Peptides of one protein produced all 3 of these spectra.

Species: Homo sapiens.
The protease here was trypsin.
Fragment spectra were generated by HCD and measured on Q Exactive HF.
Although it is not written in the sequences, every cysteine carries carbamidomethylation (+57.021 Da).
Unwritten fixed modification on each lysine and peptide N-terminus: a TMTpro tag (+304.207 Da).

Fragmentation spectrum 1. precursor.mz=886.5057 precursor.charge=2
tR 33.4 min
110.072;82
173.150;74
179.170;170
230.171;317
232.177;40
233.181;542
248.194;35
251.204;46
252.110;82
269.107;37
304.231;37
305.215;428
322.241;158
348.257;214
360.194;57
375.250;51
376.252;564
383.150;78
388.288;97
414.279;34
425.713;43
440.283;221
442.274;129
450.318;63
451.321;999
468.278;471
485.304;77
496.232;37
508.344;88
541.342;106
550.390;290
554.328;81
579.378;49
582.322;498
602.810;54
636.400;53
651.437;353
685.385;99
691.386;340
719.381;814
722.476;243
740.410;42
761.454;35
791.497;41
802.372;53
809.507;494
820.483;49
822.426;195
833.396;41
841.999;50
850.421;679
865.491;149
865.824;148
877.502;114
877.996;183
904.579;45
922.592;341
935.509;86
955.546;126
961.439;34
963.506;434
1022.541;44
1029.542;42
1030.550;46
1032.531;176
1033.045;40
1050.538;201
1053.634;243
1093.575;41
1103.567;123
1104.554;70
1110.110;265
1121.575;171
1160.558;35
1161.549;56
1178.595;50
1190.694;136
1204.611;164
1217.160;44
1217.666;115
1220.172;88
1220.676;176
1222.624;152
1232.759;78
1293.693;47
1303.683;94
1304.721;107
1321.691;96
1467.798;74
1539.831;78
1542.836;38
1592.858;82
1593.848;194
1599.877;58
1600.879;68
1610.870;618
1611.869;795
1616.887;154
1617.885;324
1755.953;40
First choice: YNHMLSATVK
Assignment confidence: 99%
Fragment matches:
m/z 110.07: imm. H
m/z 252.11: internal-NH
m/z 269.11: internal-HM
m/z 305.22: cleaved tag
m/z 383.15: internal-NHM
m/z 440.28: a1
m/z 451.32: y1
m/z 468.28: b1
m/z 496.23: internal-NHML
m/z 550.39: y2
m/z 554.33: a2
m/z 582.32: b2
m/z 602.81: b8-H2O++
m/z 651.44: y3
m/z 691.39: a3
m/z 719.38: b3
m/z 722.48: y4
m/z 791.50: y5-H2O
m/z 809.51: y5
m/z 822.43: a4
m/z 833.40: b4-NH3
m/z 850.42: b4
m/z 877.50: p-H2O++
m/z 878.00: p-NH3++
m/z 904.58: y6-H2O
m/z 922.59: y6
m/z 935.51: a5
m/z 963.51: b5
m/z 1022.54: a6
m/z 1032.53: b6-H2O
m/z 1050.54: b6
m/z 1053.63: y7
m/z 1093.58: a7
m/z 1103.57: b7-H2O
m/z 1104.55: b7-NH3
m/z 1121.58: b7
m/z 1190.69: y8
m/z 1204.61: b8-H2O
m/z 1222.62: b8
m/z 1293.69: a9
m/z 1303.68: b9-H2O
m/z 1321.69: b9

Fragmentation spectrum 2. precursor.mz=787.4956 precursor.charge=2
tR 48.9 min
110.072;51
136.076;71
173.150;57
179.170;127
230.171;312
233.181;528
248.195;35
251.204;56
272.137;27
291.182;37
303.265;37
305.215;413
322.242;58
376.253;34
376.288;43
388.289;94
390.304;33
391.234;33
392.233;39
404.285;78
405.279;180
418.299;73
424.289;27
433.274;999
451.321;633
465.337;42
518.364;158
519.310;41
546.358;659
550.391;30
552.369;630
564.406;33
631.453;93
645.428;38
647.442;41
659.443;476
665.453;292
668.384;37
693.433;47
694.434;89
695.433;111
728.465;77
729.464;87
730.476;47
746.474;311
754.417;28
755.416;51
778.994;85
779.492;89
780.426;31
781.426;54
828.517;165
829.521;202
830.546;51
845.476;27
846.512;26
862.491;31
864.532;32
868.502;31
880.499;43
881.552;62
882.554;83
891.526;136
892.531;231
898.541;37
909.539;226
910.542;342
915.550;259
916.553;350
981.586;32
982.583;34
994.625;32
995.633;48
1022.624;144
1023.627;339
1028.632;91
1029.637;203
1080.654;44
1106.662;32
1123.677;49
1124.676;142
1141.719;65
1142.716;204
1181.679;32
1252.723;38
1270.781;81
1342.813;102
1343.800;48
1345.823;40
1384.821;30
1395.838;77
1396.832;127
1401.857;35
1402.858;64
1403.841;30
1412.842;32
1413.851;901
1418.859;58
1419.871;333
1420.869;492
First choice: QLLSYITK
Assignment confidence: 99%
Fragment matches:
m/z 136.08: imm. Y
m/z 305.22: cleaved tag
m/z 405.28: a1
m/z 433.27: b1
m/z 451.32: y1
m/z 518.36: a2
m/z 546.36: b2
m/z 552.37: y2
m/z 631.45: a3
m/z 647.44: y3-H2O
m/z 659.44: b3
m/z 665.45: y3
m/z 728.47: b4-H2O
m/z 746.47: b4
m/z 828.52: y4
m/z 891.53: b5-H2O
m/z 909.54: b5
m/z 915.55: y5
m/z 994.63: a6
m/z 1022.62: b6
m/z 1028.63: y6
m/z 1123.68: b7
m/z 1141.72: y7

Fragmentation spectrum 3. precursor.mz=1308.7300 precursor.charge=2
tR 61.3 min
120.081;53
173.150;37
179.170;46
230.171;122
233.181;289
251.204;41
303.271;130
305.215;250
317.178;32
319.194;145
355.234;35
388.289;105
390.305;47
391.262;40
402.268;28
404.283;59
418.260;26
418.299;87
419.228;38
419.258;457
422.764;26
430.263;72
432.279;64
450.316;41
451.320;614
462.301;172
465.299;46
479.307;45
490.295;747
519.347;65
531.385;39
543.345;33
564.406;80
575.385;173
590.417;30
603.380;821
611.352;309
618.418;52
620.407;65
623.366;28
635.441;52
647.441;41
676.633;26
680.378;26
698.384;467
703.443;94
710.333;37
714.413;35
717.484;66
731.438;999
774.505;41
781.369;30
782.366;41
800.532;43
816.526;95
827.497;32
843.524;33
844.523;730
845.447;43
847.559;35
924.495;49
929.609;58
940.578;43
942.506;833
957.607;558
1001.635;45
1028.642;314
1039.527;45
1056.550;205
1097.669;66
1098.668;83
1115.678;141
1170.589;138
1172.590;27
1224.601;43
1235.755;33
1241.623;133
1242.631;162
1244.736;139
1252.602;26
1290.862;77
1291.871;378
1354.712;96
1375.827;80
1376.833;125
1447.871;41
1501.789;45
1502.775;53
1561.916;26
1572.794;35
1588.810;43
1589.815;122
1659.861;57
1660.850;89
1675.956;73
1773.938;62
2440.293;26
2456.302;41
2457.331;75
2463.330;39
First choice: NAIQLLASFLANNPFSCK
Assignment confidence: 99%
Fragment matches:
m/z 120.08: imm. F
m/z 305.22: cleaved tag
m/z 355.23: internal-IQL
m/z 391.26: a1
m/z 419.23: internal-LASF
m/z 419.26: b1
m/z 451.32: y1
m/z 462.30: a2
m/z 490.30: b2
m/z 575.39: a3
m/z 603.38: b3
m/z 611.35: y2
m/z 680.38: y3-H2O
m/z 698.38: y3
m/z 703.44: a4
m/z 714.41: b4-NH3
m/z 731.44: b4
m/z 816.53: a5
m/z 827.50: b5-NH3
m/z 844.52: b5
m/z 845.45: y4
m/z 924.50: y5-H2O
m/z 929.61: a6
m/z 940.58: b6-NH3
m/z 942.51: y5
m/z 957.61: b6
m/z 1028.64: b7
m/z 1039.53: y6-NH3
m/z 1056.55: y6
m/z 1097.67: b8-H2O
m/z 1098.67: b8-H2O isotope
m/z 1115.68: b8
m/z 1170.59: y7
m/z 1224.60: y8-NH3
m/z 1241.62: y8
m/z 1242.63: y8 isotope
m/z 1244.74: b9-H2O
m/z 1354.71: y9
m/z 1375.83: b10
m/z 1376.83: b10 isotope
m/z 1501.79: y10
m/z 1588.81: y11
m/z 1659.86: y12
Looks chimeric with: ITVVGVGAVGMACAISILM(ox)K/2 at m/z 1307.76, with b2 519.35, b3 618.42, b4 717.48, b5 774.51, b8 1001.64

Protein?
Condensin complex subunit 1 (NCAPD2, Q15021).

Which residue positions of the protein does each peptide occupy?
YNHMLSATVK (234-243), NAIQLLASFLANNPFSCK (423-440), QLLSYITK (1192-1199).

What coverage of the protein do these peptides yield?
Together they cover 36 out of 1401 residues (3%).